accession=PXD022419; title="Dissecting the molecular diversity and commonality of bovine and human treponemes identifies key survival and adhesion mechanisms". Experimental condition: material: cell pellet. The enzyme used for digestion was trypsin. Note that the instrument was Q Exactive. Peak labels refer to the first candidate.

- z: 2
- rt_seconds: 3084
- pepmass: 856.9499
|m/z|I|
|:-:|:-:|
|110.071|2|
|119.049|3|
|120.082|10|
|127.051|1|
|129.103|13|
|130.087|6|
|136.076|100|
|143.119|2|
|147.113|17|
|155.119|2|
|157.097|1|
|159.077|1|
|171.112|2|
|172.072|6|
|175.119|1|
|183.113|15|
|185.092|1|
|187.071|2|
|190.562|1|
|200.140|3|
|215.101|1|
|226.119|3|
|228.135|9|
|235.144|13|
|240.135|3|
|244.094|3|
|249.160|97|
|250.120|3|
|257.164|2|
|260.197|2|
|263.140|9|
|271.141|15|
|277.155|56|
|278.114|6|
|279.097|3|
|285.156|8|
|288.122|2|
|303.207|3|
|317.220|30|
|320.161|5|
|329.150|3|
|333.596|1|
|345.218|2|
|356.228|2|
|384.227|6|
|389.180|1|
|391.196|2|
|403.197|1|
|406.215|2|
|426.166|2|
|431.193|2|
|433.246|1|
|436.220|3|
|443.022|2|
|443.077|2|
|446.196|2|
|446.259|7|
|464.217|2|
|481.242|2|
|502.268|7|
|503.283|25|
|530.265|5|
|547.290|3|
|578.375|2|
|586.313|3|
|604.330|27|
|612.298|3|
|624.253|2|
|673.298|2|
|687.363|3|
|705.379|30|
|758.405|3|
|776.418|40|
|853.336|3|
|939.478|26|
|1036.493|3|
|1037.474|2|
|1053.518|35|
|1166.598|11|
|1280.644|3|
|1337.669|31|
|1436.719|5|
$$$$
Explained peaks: 147.11 [y1 +K]; 260.20 [y2 +L]; 317.22 [y3 +G]; 446.26 [y4 +E]; 503.28 [y5 +G]; 604.33 [y6 +T]; 705.38 [y7 +T]; 776.42 [y8 +A]; 939.48 [y9 +Y]; 1053.52 [y10 +N]; 1166.60 [y11 +L]; 1280.64 [y12 +N]; 1337.67 [y13 +G]; 1436.72 [y14 +V]; 277.16 [b2 +IY]; 433.25 [b4 +VG]; 547.29 [b5 +N]; 129.10 [y1-H2O]; 130.09 [y1-NH3]; 586.31 [y6-H2O]; 687.36 [y7-H2O]; 758.41 [y8-H2O]; 1036.49 [y10-NH3]; 530.27 [b5-NH3]; 249.16 [a2]; 143.12 [GL-CO internal]; 157.10 [VG internal]; 159.08 [TG internal]; 171.11 [GL internal]; 172.07 [GN internal]; 187.07 [GE internal]; 200.14 [NL-CO internal]; 228.14 [NL internal]; 235.14 [YV-CO internal]; 244.09 [GEG internal]; 250.12 [NY-CO internal]; 263.14 [YV internal]; 271.14 [VGN internal]; 278.11 [NY internal]; 285.16 [GNL internal]; 288.12 [TGE internal]; 320.16 [YVG internal]; 384.23 [VGNL internal]; 391.20 [LNY internal]; 136.08 [imm. Y]
Sequence: IYVGNLNYATTGEGLK 0.99
Modified residues: none; Chemical formula: C77H121N19O25; Theoretical neutral mass: 1711.8781 Da; Mass error: +4.2 ppm; Share of listed intensity explained: 87%; Bonds covered: 14 of 15; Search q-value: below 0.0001; Neutral mass: 1711.885 Da